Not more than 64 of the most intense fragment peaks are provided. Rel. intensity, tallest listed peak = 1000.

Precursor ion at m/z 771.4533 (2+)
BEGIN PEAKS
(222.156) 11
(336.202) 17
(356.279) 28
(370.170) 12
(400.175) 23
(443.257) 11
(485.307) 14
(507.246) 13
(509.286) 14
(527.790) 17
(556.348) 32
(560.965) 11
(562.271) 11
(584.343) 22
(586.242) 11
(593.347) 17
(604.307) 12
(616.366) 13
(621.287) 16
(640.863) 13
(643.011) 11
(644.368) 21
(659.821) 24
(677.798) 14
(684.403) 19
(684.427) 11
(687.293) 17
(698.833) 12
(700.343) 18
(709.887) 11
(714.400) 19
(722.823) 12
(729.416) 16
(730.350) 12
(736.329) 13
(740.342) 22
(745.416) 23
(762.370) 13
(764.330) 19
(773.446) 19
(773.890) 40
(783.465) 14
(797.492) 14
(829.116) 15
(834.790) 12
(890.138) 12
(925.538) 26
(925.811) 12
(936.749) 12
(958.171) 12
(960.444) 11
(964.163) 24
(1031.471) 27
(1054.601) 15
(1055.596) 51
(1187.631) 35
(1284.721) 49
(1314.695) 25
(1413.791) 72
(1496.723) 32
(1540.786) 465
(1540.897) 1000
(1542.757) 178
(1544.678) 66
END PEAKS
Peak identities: none
Top candidate: unidentified
Measured neutral mass: 1540.892 Da

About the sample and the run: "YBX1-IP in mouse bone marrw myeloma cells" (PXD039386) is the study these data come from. The sample was sourced from Mus musculus. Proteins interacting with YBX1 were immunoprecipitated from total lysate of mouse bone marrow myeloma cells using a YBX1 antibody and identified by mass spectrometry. Conditions of this sample: material: bone marrow myeloma cells; treatment: immunoprecipitation with anti-YBX1 antibody; extract: YBX1 immunoprecipitate, in-gel trypsin digest. Digestion of the proteins employed trypsin. Recorded with CID fragmentation (instrument: Q Exactive HF).